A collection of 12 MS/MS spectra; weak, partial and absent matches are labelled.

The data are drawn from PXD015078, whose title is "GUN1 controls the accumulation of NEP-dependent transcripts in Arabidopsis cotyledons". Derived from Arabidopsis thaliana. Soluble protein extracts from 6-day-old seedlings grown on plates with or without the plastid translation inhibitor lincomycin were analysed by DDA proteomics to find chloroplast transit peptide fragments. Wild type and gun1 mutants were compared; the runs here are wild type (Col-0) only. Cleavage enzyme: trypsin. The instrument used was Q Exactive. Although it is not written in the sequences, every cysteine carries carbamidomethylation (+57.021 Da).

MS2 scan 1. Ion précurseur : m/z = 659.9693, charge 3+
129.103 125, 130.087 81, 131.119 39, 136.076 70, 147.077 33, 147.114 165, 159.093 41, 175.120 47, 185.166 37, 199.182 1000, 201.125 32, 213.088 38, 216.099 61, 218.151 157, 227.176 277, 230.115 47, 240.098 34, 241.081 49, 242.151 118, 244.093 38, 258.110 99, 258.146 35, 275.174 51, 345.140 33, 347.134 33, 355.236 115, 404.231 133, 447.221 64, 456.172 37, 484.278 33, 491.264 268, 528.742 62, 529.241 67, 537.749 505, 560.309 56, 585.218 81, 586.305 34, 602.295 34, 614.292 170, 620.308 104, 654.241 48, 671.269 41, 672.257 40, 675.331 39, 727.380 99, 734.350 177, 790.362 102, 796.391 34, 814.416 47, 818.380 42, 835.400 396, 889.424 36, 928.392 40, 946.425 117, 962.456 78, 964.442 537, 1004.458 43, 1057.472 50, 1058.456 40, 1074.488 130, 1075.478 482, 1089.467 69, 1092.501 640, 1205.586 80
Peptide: RPGSSEISCDVDDIGDQK
Confidence: probable
Could also be: none close
Theoretical neutral mass: 1976.8745 Da | Intensity explained: 15%
Annotated peaks:
129.103 125 "y1-H2O", 130.087 81 "y1-NH3", 131.119 39 "?", 136.076 70 "?", 147.077 33 "?", 147.114 165 "y1", 159.093 41 "?", 175.120 47 "?", 185.166 37 "?", 199.182 1000 "?", 201.125 32 "?", 213.088 38 "?", 216.099 61 "?", 218.151 157 "?", 227.176 277 "?", 230.115 47 "?", 240.098 34 "?", 241.081 49 "?", 242.151 118 "?", 244.093 38 "?", 258.110 99 "?", 258.146 35 "y2-NH3", 275.174 51 "y2", 345.140 33 "?", 347.134 33 "?", 355.236 115 "?", 404.231 133 "?", 447.221 64 "y4", 456.172 37 "?", 484.278 33 "?", 491.264 268 "?", 528.742 62 "?", 529.241 67 "?", 537.749 505 "?", 560.309 56 "y5", 585.218 81 "?", 586.305 34 "?", 602.295 34 "?", 614.292 170 "b6", 620.308 104 "?", 654.241 48 "?", 671.269 41 "?", 672.257 40 "?", 675.331 39 "y6", 727.380 99 "b7", 734.350 177 "?", 790.362 102 "y7", 796.391 34 "b8-H2O", 814.416 47 "b8", 818.380 42 "?", 835.400 396 "?", 889.424 36 "y8", 928.392 40 "?", 946.425 117 "?", 962.456 78 "?", 964.442 537 "?", 1004.458 43 "y9", 1057.472 50 "?", 1058.456 40 "?", 1074.488 130 "?", 1075.478 482 "?", 1089.467 69 "b10", 1092.501 640 "?", 1205.586 80 "?"

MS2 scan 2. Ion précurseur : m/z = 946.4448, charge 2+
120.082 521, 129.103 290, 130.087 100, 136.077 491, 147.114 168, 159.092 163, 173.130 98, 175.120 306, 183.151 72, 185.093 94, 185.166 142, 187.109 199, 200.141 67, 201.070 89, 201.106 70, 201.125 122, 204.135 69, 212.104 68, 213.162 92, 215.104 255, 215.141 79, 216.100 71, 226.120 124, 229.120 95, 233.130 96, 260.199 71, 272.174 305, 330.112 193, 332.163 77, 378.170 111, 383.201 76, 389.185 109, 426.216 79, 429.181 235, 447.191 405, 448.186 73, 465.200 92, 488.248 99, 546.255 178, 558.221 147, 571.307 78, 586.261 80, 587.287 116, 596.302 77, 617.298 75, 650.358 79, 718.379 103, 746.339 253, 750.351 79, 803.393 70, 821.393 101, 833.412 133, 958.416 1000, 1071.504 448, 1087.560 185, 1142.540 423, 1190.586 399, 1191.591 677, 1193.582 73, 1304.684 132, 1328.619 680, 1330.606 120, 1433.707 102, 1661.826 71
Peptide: DVYSVWALPDEESEPR
Confidence: confident
Could also be: none close
Theoretical neutral mass: 1890.8636 Da | Intensity explained: 49%
Annotated peaks:
120.082 521 "?", 129.103 290 "?", 130.087 100 "?", 136.077 491 "imm(Y)", 147.114 168 "?", 159.092 163 "imm(W)", 173.130 98 "?", 175.120 306 "y1", 183.151 72 "?", 185.093 94 "?", 185.166 142 "?", 187.109 199 "a2", 200.141 67 "?", 201.070 89 "?", 201.106 70 "?", 201.125 122 "?", 204.135 69 "?", 212.104 68 "?", 213.162 92 "?", 215.104 255 "b2", 215.141 79 "?", 216.100 71 "?", 226.120 124 "?", 229.120 95 "?", 233.130 96 "?", 260.199 71 "?", 272.174 305 "y2", 330.112 193 "?", 332.163 77 "?", 378.170 111 "b3", 383.201 76 "y3-H2O", 389.185 109 "?", 426.216 79 "?", 429.181 235 "?", 447.191 405 "b4-H2O", 448.186 73 "?", 465.200 92 "b4", 488.248 99 "y4", 546.255 178 "b5-H2O", 558.221 147 "?", 571.307 78 "?", 586.261 80 "?", 587.287 116 "?", 596.302 77 "?", 617.298 75 "y5", 650.358 79 "?", 718.379 103 "?", 746.339 253 "y6", 750.351 79 "b6", 803.393 70 "?", 821.393 101 "b7", 833.412 133 "?", 958.416 1000 "y8", 1071.504 448 "y9", 1087.560 185 "?", 1142.540 423 "y10", 1190.586 399 "?", 1191.591 677 "?", 1193.582 73 "?", 1304.684 132 "?", 1328.619 680 "y11", 1330.606 120 "?", 1433.707 102 "?", 1661.826 71 "?"

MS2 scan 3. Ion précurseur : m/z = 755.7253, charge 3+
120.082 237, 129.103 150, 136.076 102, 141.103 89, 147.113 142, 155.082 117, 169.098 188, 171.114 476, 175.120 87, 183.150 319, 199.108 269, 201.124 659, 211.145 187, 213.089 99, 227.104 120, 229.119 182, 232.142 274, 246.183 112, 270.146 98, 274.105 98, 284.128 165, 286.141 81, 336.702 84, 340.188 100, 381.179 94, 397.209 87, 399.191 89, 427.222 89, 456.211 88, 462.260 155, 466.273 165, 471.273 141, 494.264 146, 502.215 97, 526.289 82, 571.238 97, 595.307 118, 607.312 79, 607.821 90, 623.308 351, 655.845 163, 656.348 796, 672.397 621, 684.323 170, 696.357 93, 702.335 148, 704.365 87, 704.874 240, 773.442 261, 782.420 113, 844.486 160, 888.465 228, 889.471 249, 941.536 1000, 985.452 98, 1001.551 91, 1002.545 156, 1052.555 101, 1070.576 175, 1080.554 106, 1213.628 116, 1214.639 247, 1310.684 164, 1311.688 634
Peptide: DIGDTSLPEGPIEPATPLSEVK
Confidence: confident
Could also be: none close
Theoretical neutral mass: 2264.1424 Da | Intensity explained: 49%
Annotated peaks:
120.082 237 "?", 129.103 150 "y1-H2O", 136.076 102 "?", 141.103 89 "?", 147.113 142 "y1", 155.082 117 "?", 169.098 188 "?", 171.114 476 "?", 175.120 87 "?", 183.150 319 "?", 199.108 269 "?", 201.124 659 "a2", 211.145 187 "?", 213.089 99 "?", 227.104 120 "?", 229.119 182 "b2", 232.142 274 "?", 246.183 112 "y2", 270.146 98 "PAT internal", 274.105 98 "GDT internal", 284.128 165 "PEG internal", 286.141 81 "b3", 336.702 84 "y6++", 340.188 100 "LPE internal", 381.179 94 "PEGP internal", 397.209 87 "LPEG internal", 399.191 89 "EPAT internal", 427.222 89 "SLPE internal", 456.211 88 "?", 462.260 155 "y4", 466.273 165 "?", 471.273 141 "y9++", 494.264 146 "PEGPI internal", 502.215 97 "b5", 526.289 82 "PLSEV internal", 571.238 97 "b6-H2O", 595.307 118 "?", 607.312 79 "?", 607.821 90 "?", 623.308 351 "PEGPIE internal", 655.845 163 "?", 656.348 796 "?", 672.397 621 "y6", 684.323 170 "b7-H2O", 696.357 93 "?", 702.335 148 "b7", 704.365 87 "?", 704.874 240 "?", 773.442 261 "y7", 782.420 113 "y15++", 844.486 160 "y8", 888.465 228 "?", 889.471 249 "?", 941.536 1000 "y9", 985.452 98 "b10", 1001.551 91 "?", 1002.545 156 "?", 1052.555 101 "y10-H2O", 1070.576 175 "y10", 1080.554 106 "?", 1213.628 116 "?", 1214.639 247 "?", 1310.684 164 "?", 1311.688 634 "?"

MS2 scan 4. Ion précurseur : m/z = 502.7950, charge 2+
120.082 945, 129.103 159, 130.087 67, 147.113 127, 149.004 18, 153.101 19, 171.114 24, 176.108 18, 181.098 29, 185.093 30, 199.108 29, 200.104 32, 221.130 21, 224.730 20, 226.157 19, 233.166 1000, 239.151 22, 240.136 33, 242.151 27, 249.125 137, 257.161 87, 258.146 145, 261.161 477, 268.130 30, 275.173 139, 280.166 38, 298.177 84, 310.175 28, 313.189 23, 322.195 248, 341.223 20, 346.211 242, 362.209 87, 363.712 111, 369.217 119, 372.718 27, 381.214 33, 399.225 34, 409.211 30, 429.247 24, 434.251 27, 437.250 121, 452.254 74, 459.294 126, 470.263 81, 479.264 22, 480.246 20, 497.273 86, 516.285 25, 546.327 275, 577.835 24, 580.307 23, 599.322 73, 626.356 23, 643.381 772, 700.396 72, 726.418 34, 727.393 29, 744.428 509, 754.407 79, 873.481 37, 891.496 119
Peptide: LFTPSLAQK
Confidence: confident
Could also be: none close
Theoretical neutral mass: 1003.5702 Da | Intensity explained: 88%
Annotated peaks:
120.082 945 "imm(F)", 129.103 159 "y1-H2O", 130.087 67 "y1-NH3", 147.113 127 "y1", 149.004 18 "?", 153.101 19 "?", 171.114 24 "TP-CO internal", 176.108 18 "?", 181.098 29 "TP-H2O internal", 185.093 30 "PS internal", 199.108 29 "TP internal", 200.104 32 "AQ internal", 221.130 21 "FT-CO internal", 224.730 20 "?", 226.157 19 "?", 233.166 1000 "a2", 239.151 22 "?", 240.136 33 "?", 242.151 27 "?", 249.125 137 "FT internal", 257.161 87 "y2-H2O", 258.146 145 "y2-NH3", 261.161 477 "b2", 268.130 30 "?", 275.173 139 "y2", 280.166 38 "PSL-H2O internal", 298.177 84 "PSL internal", 310.175 28 "?", 313.189 23 "y6-H2O++", 322.195 248 "y6++", 341.223 20 "?", 346.211 242 "y3", 362.209 87 "b3", 363.712 111 "y7-H2O++", 369.217 119 "PSLA internal", 372.718 27 "y7++", 381.214 33 "?", 399.225 34 "TPSL internal", 409.211 30 "?", 429.247 24 "?", 434.251 27 "?", 437.250 121 "y8-H2O++", 452.254 74 "?", 459.294 126 "y4", 470.263 81 "?", 479.264 22 "?", 480.246 20 "?", 497.273 86 "PSLAQ internal", 516.285 25 "?", 546.327 275 "y5", 577.835 24 "?", 580.307 23 "?", 599.322 73 "?", 626.356 23 "y6-NH3", 643.381 772 "y6", 700.396 72 "?", 726.418 34 "y7-H2O", 727.393 29 "?", 744.428 509 "y7", 754.407 79 "?", 873.481 37 "y8-H2O", 891.496 119 "y8"

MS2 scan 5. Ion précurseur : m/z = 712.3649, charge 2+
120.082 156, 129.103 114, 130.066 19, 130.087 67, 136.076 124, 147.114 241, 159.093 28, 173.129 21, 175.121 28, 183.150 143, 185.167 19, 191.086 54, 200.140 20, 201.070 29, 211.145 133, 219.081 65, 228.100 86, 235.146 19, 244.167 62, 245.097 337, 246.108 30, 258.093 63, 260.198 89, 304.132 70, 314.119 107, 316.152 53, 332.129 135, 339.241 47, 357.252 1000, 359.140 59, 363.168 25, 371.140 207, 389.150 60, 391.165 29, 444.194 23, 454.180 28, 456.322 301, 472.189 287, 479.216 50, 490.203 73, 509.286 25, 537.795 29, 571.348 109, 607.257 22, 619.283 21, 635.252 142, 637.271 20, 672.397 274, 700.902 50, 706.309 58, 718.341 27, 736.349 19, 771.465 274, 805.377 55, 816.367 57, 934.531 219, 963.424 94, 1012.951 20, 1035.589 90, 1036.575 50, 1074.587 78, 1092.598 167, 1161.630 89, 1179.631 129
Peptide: [Acetyl]-AMSGTYVTDVPLK
Confidence: confident
Could also be: none close
Theoretical neutral mass: 1422.7065 Da | Intensity explained: 83%
Annotated peaks:
120.082 156 "?", 129.103 114 "y1-H2O", 130.066 19 "?", 130.087 67 "y1-NH3", 136.076 124 "imm(Y)", 147.114 241 "y1", 159.093 28 "?", 173.129 21 "?", 175.121 28 "?", 183.150 143 "PL-CO internal", 185.167 19 "?", 191.086 54 "MS-CO internal", 200.140 20 "?", 201.070 29 "MS-H2O internal", 211.145 133 "PL internal", 219.081 65 "MS internal", 228.100 86 "SGT-H2O internal", 235.146 19 "?", 244.167 62 "?", 245.097 337 "b2", 246.108 30 "SGT internal", 258.093 63 "?", 260.198 89 "y2", 304.132 70 "a3", 314.119 107 "b3-H2O", 316.152 53 "VTD internal", 332.129 135 "b3", 339.241 47 "y3-H2O", 357.252 1000 "y3", 359.140 59 "?", 363.168 25 "?", 371.140 207 "b4-H2O", 389.150 60 "b4", 391.165 29 "?", 444.194 23 "?", 454.180 28 "?", 456.322 301 "y4", 472.189 287 "b5-H2O", 479.216 50 "YVTD internal", 490.203 73 "b5", 509.286 25 "y9-H2O++", 537.795 29 "y10-H2O++", 571.348 109 "y5", 607.257 22 "?", 619.283 21 "?", 635.252 142 "b6-H2O", 637.271 20 "?", 672.397 274 "y6", 700.902 50 "?", 706.309 58 "?", 718.341 27 "?", 736.349 19 "?", 771.465 274 "y7", 805.377 55 "?", 816.367 57 "?", 934.531 219 "y8", 963.424 94 "?", 1012.951 20 "?", 1035.589 90 "y9", 1036.575 50 "?", 1074.587 78 "y10-H2O", 1092.598 167 "y10", 1161.630 89 "y11-H2O", 1179.631 129 "y11"

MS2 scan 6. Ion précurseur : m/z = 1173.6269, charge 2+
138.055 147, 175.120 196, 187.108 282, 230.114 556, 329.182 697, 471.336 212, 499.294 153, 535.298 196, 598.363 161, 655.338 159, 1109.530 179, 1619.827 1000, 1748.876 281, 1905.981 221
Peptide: TQVIGVEPTESDILSGGKPGPHK
Confidence: probable
Could also be: none close
Theoretical neutral mass: 2345.2227 Da | Intensity explained: 69%
Annotated peaks:
138.055 147 "?", 175.120 196 "?", 187.108 282 "?", 230.114 556 "b2", 329.182 697 "b3", 471.336 212 "?", 499.294 153 "b5", 535.298 196 "y5", 598.363 161 "b6", 655.338 159 "?", 1109.530 179 "?", 1619.827 1000 "y16", 1748.876 281 "y17", 1905.981 221 "?"

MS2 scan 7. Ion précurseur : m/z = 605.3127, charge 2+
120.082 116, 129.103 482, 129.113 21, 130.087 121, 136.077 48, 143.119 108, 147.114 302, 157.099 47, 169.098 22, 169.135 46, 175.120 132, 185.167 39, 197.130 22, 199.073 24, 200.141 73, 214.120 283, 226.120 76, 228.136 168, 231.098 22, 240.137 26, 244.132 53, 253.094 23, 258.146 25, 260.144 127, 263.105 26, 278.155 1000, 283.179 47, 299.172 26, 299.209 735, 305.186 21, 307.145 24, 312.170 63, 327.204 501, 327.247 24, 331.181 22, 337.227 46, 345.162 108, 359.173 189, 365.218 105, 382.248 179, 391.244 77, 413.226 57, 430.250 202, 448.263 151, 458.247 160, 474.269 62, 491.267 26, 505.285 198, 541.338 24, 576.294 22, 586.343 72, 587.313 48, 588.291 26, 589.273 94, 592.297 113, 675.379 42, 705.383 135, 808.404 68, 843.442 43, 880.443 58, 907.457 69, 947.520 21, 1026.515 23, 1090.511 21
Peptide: FDNKIEASSAK
Confidence: probable
Could also be: none close
Theoretical neutral mass: 1208.6037 Da | Intensity explained: 20%
Annotated peaks:
120.082 116 "imm(F)", 129.103 482 "y1-H2O", 129.113 21 "?", 130.087 121 "y1-NH3", 136.077 48 "?", 143.119 108 "?", 147.114 302 "y1", 157.099 47 "?", 169.098 22 "?", 169.135 46 "?", 175.120 132 "?", 185.167 39 "?", 197.130 22 "?", 199.073 24 "?", 200.141 73 "y2-H2O", 214.120 283 "?", 226.120 76 "?", 228.136 168 "?", 231.098 22 "?", 240.137 26 "?", 244.132 53 "?", 253.094 23 "?", 258.146 25 "?", 260.144 127 "?", 263.105 26 "b2", 278.155 1000 "?", 283.179 47 "?", 299.172 26 "?", 299.209 735 "?", 305.186 21 "y3", 307.145 24 "?", 312.170 63 "?", 327.204 501 "?", 327.247 24 "?", 331.181 22 "?", 337.227 46 "?", 345.162 108 "?", 359.173 189 "?", 365.218 105 "?", 382.248 179 "?", 391.244 77 "?", 413.226 57 "?", 430.250 202 "?", 448.263 151 "?", 458.247 160 "?", 474.269 62 "y9++", 491.267 26 "?", 505.285 198 "?", 541.338 24 "?", 576.294 22 "?", 586.343 72 "?", 587.313 48 "?", 588.291 26 "?", 589.273 94 "?", 592.297 113 "y6", 675.379 42 "?", 705.383 135 "y7", 808.404 68 "?", 843.442 43 "?", 880.443 58 "?", 907.457 69 "?", 947.520 21 "y9", 1026.515 23 "?", 1090.511 21 "?"

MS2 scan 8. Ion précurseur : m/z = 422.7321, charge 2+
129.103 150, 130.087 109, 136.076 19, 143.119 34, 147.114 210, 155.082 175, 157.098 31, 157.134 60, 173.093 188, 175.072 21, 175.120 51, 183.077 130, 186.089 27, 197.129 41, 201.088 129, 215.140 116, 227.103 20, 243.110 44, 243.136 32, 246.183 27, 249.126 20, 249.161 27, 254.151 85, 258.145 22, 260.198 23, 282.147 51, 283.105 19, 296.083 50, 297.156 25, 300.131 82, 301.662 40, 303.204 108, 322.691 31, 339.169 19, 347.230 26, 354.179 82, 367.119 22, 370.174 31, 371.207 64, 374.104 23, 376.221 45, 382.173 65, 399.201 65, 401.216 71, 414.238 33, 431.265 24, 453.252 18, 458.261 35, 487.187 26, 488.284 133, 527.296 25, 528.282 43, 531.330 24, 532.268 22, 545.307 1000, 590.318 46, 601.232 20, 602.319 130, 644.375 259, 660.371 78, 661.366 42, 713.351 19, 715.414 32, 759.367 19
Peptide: EAVGGQGVK
Confidence: confident
Could also be: none close
Theoretical neutral mass: 843.4450 Da | Intensity explained: 60%
Annotated peaks:
129.103 150 "y1-H2O", 130.087 109 "y1-NH3", 136.076 19 "?", 143.119 34 "?", 147.114 210 "y1", 155.082 175 "?", 157.098 31 "VG internal", 157.134 60 "?", 173.093 188 "a2", 175.072 21 "?", 175.120 51 "?", 183.077 130 "b2-H2O", 186.089 27 "GQ internal", 197.129 41 "?", 201.088 129 "b2", 215.140 116 "?", 227.103 20 "?", 243.110 44 "GGQ internal", 243.136 32 "?", 246.183 27 "y2", 249.126 20 "?", 249.161 27 "?", 254.151 85 "?", 258.145 22 "?", 260.198 23 "?", 282.147 51 "b3-H2O", 283.105 19 "?", 296.083 50 "?", 297.156 25 "?", 300.131 82 "GGQG internal", 301.662 40 "?", 303.204 108 "y3", 322.691 31 "y7++", 339.169 19 "b4-H2O", 347.230 26 "?", 354.179 82 "?", 367.119 22 "?", 370.174 31 "?", 371.207 64 "?", 374.104 23 "?", 376.221 45 "?", 382.173 65 "?", 399.201 65 "?", 401.216 71 "?", 414.238 33 "y4-NH3", 431.265 24 "y4", 453.252 18 "?", 458.261 35 "?", 487.187 26 "?", 488.284 133 "y5", 527.296 25 "?", 528.282 43 "y6-NH3", 531.330 24 "?", 532.268 22 "?", 545.307 1000 "y6", 590.318 46 "?", 601.232 20 "?", 602.319 130 "?", 644.375 259 "y7", 660.371 78 "?", 661.366 42 "?", 713.351 19 "?", 715.414 32 "y8", 759.367 19 "?"

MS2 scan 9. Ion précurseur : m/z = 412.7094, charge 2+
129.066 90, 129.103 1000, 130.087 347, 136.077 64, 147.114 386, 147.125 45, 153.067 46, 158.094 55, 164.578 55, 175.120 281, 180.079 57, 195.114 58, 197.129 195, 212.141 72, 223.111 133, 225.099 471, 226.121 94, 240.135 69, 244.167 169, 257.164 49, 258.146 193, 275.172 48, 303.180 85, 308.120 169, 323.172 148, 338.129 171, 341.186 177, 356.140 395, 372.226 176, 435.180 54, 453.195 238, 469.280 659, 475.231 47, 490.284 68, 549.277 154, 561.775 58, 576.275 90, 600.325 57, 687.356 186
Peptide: HSMPPQK
Confidence: confident
Could also be: none close
Theoretical neutral mass: 823.4011 Da | Intensity explained: 68%
Annotated peaks:
129.066 90 "?", 129.103 1000 "y1-H2O", 130.087 347 "y1-NH3", 136.077 64 "?", 147.114 386 "y1", 147.125 45 "?", 153.067 46 "?", 158.094 55 "?", 164.578 55 "?", 175.120 281 "?", 180.079 57 "?", 195.114 58 "PP internal", 197.129 195 "?", 212.141 72 "?", 223.111 133 "?", 225.099 471 "b2", 226.121 94 "PQ internal", 240.135 69 "?", 244.167 169 "?", 257.164 49 "y2-H2O", 258.146 193 "y2-NH3", 275.172 48 "y2", 303.180 85 "?", 308.120 169 "?", 323.172 148 "PPQ internal", 338.129 171 "b3-H2O", 341.186 177 "?", 356.140 395 "b3", 372.226 176 "y3", 435.180 54 "b4-H2O", 453.195 238 "b4", 469.280 659 "y4", 475.231 47 "?", 490.284 68 "?", 549.277 154 "?", 561.775 58 "?", 576.275 90 "?", 600.325 57 "y5", 687.356 186 "y6"

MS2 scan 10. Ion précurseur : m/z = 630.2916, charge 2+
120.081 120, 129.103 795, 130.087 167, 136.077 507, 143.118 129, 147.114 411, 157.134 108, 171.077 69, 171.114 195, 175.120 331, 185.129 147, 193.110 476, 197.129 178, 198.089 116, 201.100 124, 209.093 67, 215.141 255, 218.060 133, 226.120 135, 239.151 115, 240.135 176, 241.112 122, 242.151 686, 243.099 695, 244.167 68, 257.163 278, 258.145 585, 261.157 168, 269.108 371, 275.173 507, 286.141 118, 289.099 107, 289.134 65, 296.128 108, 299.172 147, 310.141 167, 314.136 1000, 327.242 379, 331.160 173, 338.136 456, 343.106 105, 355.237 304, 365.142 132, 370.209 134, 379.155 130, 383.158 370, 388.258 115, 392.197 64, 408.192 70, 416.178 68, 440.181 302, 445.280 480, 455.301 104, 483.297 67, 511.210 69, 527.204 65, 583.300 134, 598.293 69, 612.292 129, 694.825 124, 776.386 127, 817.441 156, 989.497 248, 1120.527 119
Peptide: HMQNPM[Oxidation]IMNK
Confidence: possible
Could also be: HMQNPMIM[Oxidation]NK - unlikely
Annotated peaks under the best match:
120.081 120 "?", 129.103 795 "y1-H2O", 130.087 167 "y1-NH3", 136.077 507 "?", 143.118 129 "?", 147.114 411 "y1", 157.134 108 "?", 171.077 69 "?", 171.114 195 "?", 175.120 331 "?", 185.129 147 "?", 193.110 476 "?", 197.129 178 "?", 198.089 116 "?", 201.100 124 "?", 209.093 67 "?", 215.141 255 "?", 218.060 133 "?", 226.120 135 "?", 239.151 115 "?", 240.135 176 "?", 241.112 122 "a2", 242.151 686 "?", 243.099 695 "?", 244.167 68 "?", 257.163 278 "?", 258.145 585 "?", 261.157 168 "y2", 269.108 371 "b2", 275.173 507 "?", 286.141 118 "?", 289.099 107 "?", 289.134 65 "?", 296.128 108 "?", 299.172 147 "?", 310.141 167 "?", 314.136 1000 "?", 327.242 379 "?", 331.160 173 "?", 338.136 456 "?", 343.106 105 "?", 355.237 304 "?", 365.142 132 "?", 370.209 134 "?", 379.155 130 "b3-H2O", 383.158 370 "?", 388.258 115 "?", 392.197 64 "y3", 408.192 70 "?", 416.178 68 "?", 440.181 302 "?", 445.280 480 "?", 455.301 104 "?", 483.297 67 "?", 511.210 69 "b4", 527.204 65 "?", 583.300 134 "?", 598.293 69 "p-CH4SO++", 612.292 129 "?", 694.825 124 "?", 776.386 127 "?", 817.441 156 "?", 989.497 248 "?", 1120.527 119 "?"

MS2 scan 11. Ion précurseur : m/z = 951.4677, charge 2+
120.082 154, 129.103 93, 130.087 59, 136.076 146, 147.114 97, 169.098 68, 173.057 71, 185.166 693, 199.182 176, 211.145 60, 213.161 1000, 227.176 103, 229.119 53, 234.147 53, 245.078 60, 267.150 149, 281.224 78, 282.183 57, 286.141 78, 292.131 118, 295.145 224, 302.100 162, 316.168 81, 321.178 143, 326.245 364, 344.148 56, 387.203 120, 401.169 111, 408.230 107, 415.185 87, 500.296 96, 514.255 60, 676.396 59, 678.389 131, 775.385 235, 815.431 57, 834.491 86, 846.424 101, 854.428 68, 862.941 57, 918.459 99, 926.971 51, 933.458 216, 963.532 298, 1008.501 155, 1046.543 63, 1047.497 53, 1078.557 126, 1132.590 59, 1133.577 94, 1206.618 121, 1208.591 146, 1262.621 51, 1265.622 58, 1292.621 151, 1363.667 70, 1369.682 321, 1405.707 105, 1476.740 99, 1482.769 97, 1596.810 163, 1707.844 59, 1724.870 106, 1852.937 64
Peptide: FFLMTESISAPTTEAEK
Confidence: confident
Could also be: none close
Theoretical neutral mass: 1900.9128 Da | Intensity explained: 20%
Annotated peaks:
120.082 154 "imm(F)", 129.103 93 "y1-H2O", 130.087 59 "y1-NH3", 136.076 146 "?", 147.114 97 "y1", 169.098 68 "?", 173.057 71 "?", 185.166 693 "?", 199.182 176 "?", 211.145 60 "?", 213.161 1000 "?", 227.176 103 "?", 229.119 53 "?", 234.147 53 "?", 245.078 60 "?", 267.150 149 "a2", 281.224 78 "?", 282.183 57 "?", 286.141 78 "?", 292.131 118 "?", 295.145 224 "b2", 302.100 162 "?", 316.168 81 "?", 321.178 143 "?", 326.245 364 "?", 344.148 56 "?", 387.203 120 "?", 401.169 111 "?", 408.230 107 "b3", 415.185 87 "?", 500.296 96 "?", 514.255 60 "?", 676.396 59 "?", 678.389 131 "?", 775.385 235 "y7", 815.431 57 "?", 834.491 86 "?", 846.424 101 "y8", 854.428 68 "?", 862.941 57 "?", 918.459 99 "?", 926.971 51 "?", 933.458 216 "y9", 963.532 298 "?", 1008.501 155 "?", 1046.543 63 "y10", 1047.497 53 "?", 1078.557 126 "?", 1132.590 59 "?", 1133.577 94 "y11", 1206.618 121 "?", 1208.591 146 "?", 1262.621 51 "y12", 1265.622 58 "?", 1292.621 151 "?", 1363.667 70 "y13", 1369.682 321 "?", 1405.707 105 "?", 1476.740 99 "?", 1482.769 97 "?", 1596.810 163 "?", 1707.844 59 "?", 1724.870 106 "?", 1852.937 64 "?"

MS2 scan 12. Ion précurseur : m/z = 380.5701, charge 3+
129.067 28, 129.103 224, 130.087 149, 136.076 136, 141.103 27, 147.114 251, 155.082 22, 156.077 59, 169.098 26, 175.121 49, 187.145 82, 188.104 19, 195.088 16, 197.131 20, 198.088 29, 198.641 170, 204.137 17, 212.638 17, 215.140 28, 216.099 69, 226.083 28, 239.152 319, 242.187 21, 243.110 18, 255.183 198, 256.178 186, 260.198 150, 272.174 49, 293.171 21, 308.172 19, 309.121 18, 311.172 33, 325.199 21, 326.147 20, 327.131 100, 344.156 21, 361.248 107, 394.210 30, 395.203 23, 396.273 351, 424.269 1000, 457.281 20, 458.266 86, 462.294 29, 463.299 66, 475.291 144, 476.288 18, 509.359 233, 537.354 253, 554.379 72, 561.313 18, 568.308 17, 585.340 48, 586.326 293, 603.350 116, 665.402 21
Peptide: VRPALQNTLK
Confidence: confident
Could also be: none close
Theoretical neutral mass: 1138.6822 Da | Intensity explained: 78%
Annotated peaks:
129.067 28 "?", 129.103 224 "y1-H2O", 130.087 149 "y1-NH3", 136.076 136 "?", 141.103 27 "PA-CO internal", 147.114 251 "y1", 155.082 22 "?", 156.077 59 "?", 169.098 26 "PA internal", 175.121 49 "?", 187.145 82 "TL-CO internal", 188.104 19 "NT-CO internal", 195.088 16 "?", 197.131 20 "TL-H2O internal", 198.088 29 "NT-H2O internal", 198.641 170 "?", 204.137 17 "?", 212.638 17 "b4++", 215.140 28 "TL internal", 216.099 69 "NT internal", 226.083 28 "?", 239.152 319 "b2-NH3", 242.187 21 "y2-H2O", 243.110 18 "QN internal", 255.183 198 "?", 256.178 186 "b2", 260.198 150 "y2", 272.174 49 "?", 293.171 21 "y5-H2O++", 308.172 19 "?", 309.121 18 "?", 311.172 33 "?", 325.199 21 "RPA internal", 326.147 20 "QNT-H2O internal", 327.131 100 "?", 344.156 21 "QNT internal", 361.248 107 "y3", 394.210 30 "?", 395.203 23 "?", 396.273 351 "a4", 424.269 1000 "b4", 457.281 20 "y4-H2O", 458.266 86 "y4-NH3", 462.294 29 "?", 463.299 66 "?", 475.291 144 "y4", 476.288 18 "?", 509.359 233 "a5", 537.354 253 "b5", 554.379 72 "?", 561.313 18 "?", 568.308 17 "?", 585.340 48 "y5-H2O", 586.326 293 "y5-NH3", 603.350 116 "y5", 665.402 21 "?"